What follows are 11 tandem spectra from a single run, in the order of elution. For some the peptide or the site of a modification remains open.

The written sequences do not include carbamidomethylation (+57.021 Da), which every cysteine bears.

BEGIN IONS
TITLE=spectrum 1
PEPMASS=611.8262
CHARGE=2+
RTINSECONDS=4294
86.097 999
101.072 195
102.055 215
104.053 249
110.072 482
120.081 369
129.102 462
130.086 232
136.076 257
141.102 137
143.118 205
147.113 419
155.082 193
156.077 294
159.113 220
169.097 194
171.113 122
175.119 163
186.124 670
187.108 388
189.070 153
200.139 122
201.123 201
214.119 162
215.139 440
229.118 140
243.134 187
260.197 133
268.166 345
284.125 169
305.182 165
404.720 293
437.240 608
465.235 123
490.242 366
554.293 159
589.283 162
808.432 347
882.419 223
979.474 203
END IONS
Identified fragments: y1 +H at 156.077, y8 at 808.432, y8++ at 404.720, b2 +VS at 187.108, b2-H2O at 169.097, b3-H2O at 268.166, a2 at 159.113, int EPG at 284.125, int PGSQIA at 554.293, Imm-L/I at 86.097, Imm-Q at 101.072, Imm-E at 102.055, Imm-H at 110.072
ID: VSVEPGSQIAVH
Assignment confidence: 55%
Lower-ranked matches: anything else, probability 45%
Measured neutral mass: 1221.638 Da

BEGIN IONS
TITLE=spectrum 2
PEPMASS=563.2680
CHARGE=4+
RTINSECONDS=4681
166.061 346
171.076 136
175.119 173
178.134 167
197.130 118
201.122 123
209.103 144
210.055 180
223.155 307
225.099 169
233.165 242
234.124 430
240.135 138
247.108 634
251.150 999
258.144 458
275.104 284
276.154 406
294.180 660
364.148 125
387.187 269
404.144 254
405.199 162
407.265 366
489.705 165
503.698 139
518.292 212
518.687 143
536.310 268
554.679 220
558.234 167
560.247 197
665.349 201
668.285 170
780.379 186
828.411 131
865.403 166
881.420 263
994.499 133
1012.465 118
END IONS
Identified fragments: y2 +EK at 276.154, y3 +E at 405.199, y4 +I at 518.292, y5 +F at 665.349, y6 +D at 780.379, y7 +T at 881.420, y8 +L at 994.499, b2 +LH at 251.150, b11++ at 560.247, y2-H2O at 258.144, y3-H2O at 387.187, a2 at 223.155, int TDF at 364.148
ID: LHSTAGNHN(+0.98)DAHLTDFIEEK
Assignment confidence: 45%
Lower-ranked matches: LHSTAGN(+0.98)HNDAHLTDFIEEK, probability 40%; anything else, probability 15%
Same sequence; the site is what is uncertain.
From protein: Ferritin (ftn-2, Q9TYS3)
Measured neutral mass: 2249.043 Da

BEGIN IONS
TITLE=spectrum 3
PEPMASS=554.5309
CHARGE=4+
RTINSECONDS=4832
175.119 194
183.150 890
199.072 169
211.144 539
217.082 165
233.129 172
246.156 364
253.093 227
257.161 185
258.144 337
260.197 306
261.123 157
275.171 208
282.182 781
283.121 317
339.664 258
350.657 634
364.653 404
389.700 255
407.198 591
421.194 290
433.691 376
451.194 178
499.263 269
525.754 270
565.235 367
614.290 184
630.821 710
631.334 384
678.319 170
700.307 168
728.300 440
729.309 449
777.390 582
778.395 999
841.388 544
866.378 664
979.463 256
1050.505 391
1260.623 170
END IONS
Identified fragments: y2 +QK at 275.171, y4 +SH at 499.263, y5 +D at 614.290, y6 +D at 729.309, y7 +H at 866.378, y7++ at 433.691, y8 +I at 979.463, y9 +A at 1050.505, y9++ at 525.754, y11 +PI at 1260.623, y11++ at 630.821, b2 +LP at 211.144, b6 at 678.319, b6++ at 339.664, b7 +Y at 841.388, b7++ at 421.194, y2-H2O at 257.161, y2-NH3 at 258.144, a2 at 183.150, int SE-H2O at 199.072, int SE at 217.082, int HD at 253.093, int PIA at 282.182, int PSEH at 451.194, int PSEHN at 565.235, int PSEHNY at 728.300
ID: LPSEHNYIPIAIHDDSHQK as its M+1 isotope
Assignment confidence: 99%
Molecular formula: C98H148N28O31
Matched intensity: 63%
From protein: ZM domain-containing protein (hpo-34, K8FDY0)
Measured neutral mass: 2214.094 Da (M+1 peak)
Residues whose order the peaks leave open: L1-P2, S3-N6, P9-I10, S16-H17, Q18-K19

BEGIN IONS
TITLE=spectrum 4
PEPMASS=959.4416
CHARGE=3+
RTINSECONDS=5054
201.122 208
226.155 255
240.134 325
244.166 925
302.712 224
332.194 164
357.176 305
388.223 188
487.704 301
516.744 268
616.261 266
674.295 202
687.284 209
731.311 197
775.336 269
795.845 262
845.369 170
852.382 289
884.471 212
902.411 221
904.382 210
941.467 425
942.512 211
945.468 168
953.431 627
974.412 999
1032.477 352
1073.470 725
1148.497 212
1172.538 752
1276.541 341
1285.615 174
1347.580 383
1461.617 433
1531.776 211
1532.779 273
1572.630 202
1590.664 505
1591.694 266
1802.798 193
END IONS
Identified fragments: y2 +PK at 244.166, y4 +GS at 388.223, y7 +EEE at 775.336, y8 +E at 904.382, y9 +K at 1032.477, y9++ at 516.744, y11 +ED at 1276.541, y12 +A at 1347.580, y12++ at 674.295, y13 +N at 1461.617, y13++ at 731.311, y14 +E at 1590.664, y14++ at 795.845, y15++ +I at 852.382, y16 +V at 1802.798, b5 at 616.261, b6 +A at 687.284, b8 +SA at 845.369, b9 +E at 974.412, b9++ at 487.704, b10 +V at 1073.470, b11 +V at 1172.538, b12 +I at 1285.615, y2-H2O at 226.155, y14-H2O at 1572.630, b2-H2O at 240.134, precursor-NH3+++ at 953.431, int IEN at 357.176
ID: KENEDASAEVVIENAEDKEEEEGSPK as its M+1 isotope
Assignment confidence: 99%
Molecular formula: C117H187N31O53
Matched intensity: 79%
From protein: Protein phosphatase ppm-1.G (ppm-1.G, P49595)
Measured neutral mass: 2875.303 Da (M+1 peak)
Residues whose order the peaks leave open: K1-D5, S7-A8, E16-D17, G23-S24, P25-K26

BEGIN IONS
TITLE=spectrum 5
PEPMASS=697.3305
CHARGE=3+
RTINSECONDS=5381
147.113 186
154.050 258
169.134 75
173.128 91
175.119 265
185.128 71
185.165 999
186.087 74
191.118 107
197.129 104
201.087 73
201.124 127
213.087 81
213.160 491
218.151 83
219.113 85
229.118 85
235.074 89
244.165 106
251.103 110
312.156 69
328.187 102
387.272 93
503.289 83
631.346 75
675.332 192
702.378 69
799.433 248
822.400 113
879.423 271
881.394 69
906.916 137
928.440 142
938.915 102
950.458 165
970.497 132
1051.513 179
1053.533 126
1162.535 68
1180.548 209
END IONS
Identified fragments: y1 +R at 175.119, y3 +LV at 387.272, y5 +ED at 631.346, y6 +A at 702.378, y7 +P at 799.433, y9 +GN at 970.497, y15++ at 881.394, y16++ +D at 938.915, b2 +VL at 213.160, b3 +D at 328.187, y10-CH4SO at 1053.533, y16-CH4SO++ at 906.916, a2 at 185.165, int AE at 201.087, int LD-CO at 201.124, int LD at 229.118
ID: VLDYQESHM(+15.99)GNPAEDLVR as its M+1 isotope
Assignment confidence: 85%
Lower-ranked matches: VLDYQESH(+15.99)MGNPAEDLVR as its M+1 isotope, probability 5%
Same sequence; the site is what is uncertain.
Molecular formula: C88H137N25O32S
Matched intensity: 51%
From protein: CHK kinase-like domain-containing protein (egc-3, O61882)
Measured neutral mass: 2088.970 Da (M+1 peak)
Residues whose order the peaks leave open: V1-L2, Y4-M9, G10-N11, E14-D15, L16-V17

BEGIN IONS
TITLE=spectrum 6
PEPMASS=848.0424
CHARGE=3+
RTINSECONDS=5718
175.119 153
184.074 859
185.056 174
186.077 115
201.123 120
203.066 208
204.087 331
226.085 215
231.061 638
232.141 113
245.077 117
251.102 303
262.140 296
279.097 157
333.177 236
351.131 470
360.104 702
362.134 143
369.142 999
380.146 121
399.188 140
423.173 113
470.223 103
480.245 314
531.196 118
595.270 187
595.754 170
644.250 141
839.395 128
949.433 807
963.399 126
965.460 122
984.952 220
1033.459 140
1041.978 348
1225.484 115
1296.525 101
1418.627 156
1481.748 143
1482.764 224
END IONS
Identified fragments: y2 +DK at 262.140, y3 +A at 333.177, y4 +F at 480.245, y5 +D at 595.270, y8 +QEI at 965.460, y16++ at 949.433, y17++ +A at 984.952, y18++ +N at 1041.978, b2 +DD at 231.061, b3 +E at 360.104, b6 +VNA at 644.250, y18-NH3++ at 1033.459, a2 at 203.066, int DE at 245.077, int YD-CO at 251.102, int YD at 279.097
ID: DDEVNAPASENRYDQEIDFADK as its M+1 isotope
Assignment confidence: 90%
Molecular formula: C106H157N29O44
Matched intensity: 48%
From protein: GLH-binding kinase 1 (kgb-1, O44408)
Measured neutral mass: 2541.105 Da (M+1 peak)
Residues whose order the peaks leave open: P7-D14, Q15-I17, D21-K22

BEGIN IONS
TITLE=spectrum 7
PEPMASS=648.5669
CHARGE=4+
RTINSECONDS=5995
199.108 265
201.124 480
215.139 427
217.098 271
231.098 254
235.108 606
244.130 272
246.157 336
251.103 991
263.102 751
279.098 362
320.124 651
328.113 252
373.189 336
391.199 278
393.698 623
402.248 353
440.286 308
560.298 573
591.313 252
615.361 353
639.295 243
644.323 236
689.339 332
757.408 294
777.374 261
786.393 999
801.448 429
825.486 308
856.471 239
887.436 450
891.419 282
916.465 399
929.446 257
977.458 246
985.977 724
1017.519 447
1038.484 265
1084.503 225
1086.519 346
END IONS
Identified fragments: y4 at 560.298, y5 +E at 689.339, y6 +P at 786.393, y6++ at 393.698, y7 +T at 887.436, y16++ at 985.977, b2 +FN(+0.98) at 263.102, b3 +G at 320.124, y9-NH3 at 1084.503, y16-NH3++ at 977.458, a2 at 235.108, int GVS at 244.130
ID: FN(+0.98)GVSINNEQRVEVDTPETFHR as its M+2 isotope
Assignment confidence: 90%
Molecular formula: C111H169N33O39
Matched intensity: 40%
From protein: DUF1080 domain-containing protein (pqn-52, G4SL51)
Measured neutral mass: 2590.238 Da (M+2 peak)
Residues whose order the peaks leave open: F1-N2, V4-I6, N7-D15, T19-R22

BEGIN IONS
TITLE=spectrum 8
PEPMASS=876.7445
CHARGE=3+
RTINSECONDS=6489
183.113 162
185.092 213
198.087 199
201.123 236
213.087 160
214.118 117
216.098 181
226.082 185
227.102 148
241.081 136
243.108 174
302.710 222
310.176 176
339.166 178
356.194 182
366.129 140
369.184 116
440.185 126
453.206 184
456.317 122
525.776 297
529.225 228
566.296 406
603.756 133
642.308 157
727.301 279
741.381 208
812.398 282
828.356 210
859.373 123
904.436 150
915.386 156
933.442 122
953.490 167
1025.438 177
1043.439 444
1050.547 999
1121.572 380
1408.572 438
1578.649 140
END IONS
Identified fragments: none made
ID: unidentified
Measured neutral mass: 2627.212 Da

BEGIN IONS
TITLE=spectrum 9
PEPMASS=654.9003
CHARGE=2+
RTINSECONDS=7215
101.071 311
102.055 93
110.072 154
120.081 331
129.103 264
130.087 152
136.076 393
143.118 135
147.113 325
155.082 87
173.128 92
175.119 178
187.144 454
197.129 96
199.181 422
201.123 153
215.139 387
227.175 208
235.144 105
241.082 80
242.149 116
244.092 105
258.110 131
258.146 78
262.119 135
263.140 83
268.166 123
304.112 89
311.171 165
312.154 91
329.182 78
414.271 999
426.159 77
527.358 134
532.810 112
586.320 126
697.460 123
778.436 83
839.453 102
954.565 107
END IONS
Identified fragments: y1 +K at 147.113, y4 +PGI at 414.271, y5 +I at 527.358, y7 +GI at 697.460, y9 +EQ at 954.565, b2 +LL at 227.175, y1-H2O at 129.103, y1-NH3 at 130.087, y10-H2O++ at 532.810, a2 at 199.181, int IPG at 268.166, Imm-Q at 101.071, Imm-E at 102.055
ID: LLQEQGIIPGIK
Assignment confidence: 99%
Molecular formula: C60H105N15O17
Matched intensity: 45%
From protein: Fructose-bisphosphate aldolase 1 (aldo-1, P54216)
Measured neutral mass: 1307.786 Da
Residues whose order the peaks leave open: E4-Q5, G6-I7, P9-I11

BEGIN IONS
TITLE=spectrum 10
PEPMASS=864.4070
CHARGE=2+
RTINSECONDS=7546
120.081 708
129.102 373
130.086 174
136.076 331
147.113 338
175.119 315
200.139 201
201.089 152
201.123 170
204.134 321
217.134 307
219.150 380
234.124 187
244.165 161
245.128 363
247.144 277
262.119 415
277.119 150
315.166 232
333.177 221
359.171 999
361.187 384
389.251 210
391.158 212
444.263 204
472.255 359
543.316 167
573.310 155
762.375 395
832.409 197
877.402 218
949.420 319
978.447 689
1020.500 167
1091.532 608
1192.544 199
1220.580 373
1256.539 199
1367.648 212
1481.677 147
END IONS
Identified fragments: y1 +K at 147.113, y2 +P at 244.165, y5 +PTT at 543.316, y10 at 1020.500, b2 +EA at 201.089, y1-H2O at 129.102, y1-NH3 at 130.086, Imm-F at 120.081, Imm-Y at 136.076
ID: EAMDFLAYGDAPTTPK as its M+1 isotope
Assignment confidence: 65%
Lower-ranked matches: anything else, probability 35%
Measured neutral mass: 1726.799 Da (M+1 peak)

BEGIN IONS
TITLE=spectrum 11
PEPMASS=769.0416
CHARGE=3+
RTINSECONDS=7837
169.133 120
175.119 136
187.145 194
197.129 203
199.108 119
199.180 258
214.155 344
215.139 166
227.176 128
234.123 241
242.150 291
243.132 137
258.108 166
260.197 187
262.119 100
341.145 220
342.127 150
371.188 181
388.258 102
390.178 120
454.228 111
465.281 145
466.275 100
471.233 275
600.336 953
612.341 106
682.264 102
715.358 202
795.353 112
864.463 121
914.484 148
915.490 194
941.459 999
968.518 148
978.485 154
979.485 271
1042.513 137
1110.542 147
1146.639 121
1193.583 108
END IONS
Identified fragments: y2 +LK at 260.197, y3 +Q at 388.258, y5 +PD at 600.336, y6 +D at 715.358, y8 +PE at 941.459, y8++ at 471.233, y9 +T at 1042.513, b2 +QI at 242.150, b5 +IEQ at 612.341, b9 at 968.518, a2 at 214.155, int TP at 199.108, int II-CO at 199.180, int II at 227.176, int EQ at 258.108, int PDQ at 341.145, int PED at 342.127, int PDQL at 454.228, int PEDPDQ at 682.264
ID: QIIEQIEGGM(+15.99)FTPEDPDQLK as its M+1 isotope
Assignment confidence: 90%
Molecular formula: C100H158N24O36S
Matched intensity: 61%
From protein: Alpha-1,4 glucan phosphorylase (pygl-1, Q9N5U1)
Measured neutral mass: 2304.103 Da (M+1 peak)
Residues whose order the peaks leave open: Q1-I2, I3-Q5, I6-G9, M10-F11, P13-E14, P16-D17, L19-K20

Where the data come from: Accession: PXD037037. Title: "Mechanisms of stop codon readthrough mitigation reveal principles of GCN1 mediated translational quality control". Species in the dataset: Caenorhabditis elegans and Homo sapiens. Proteolytic enzyme: trypsin. Mass spectrometer: Q Exactive HF. Fragmentation method: HCD.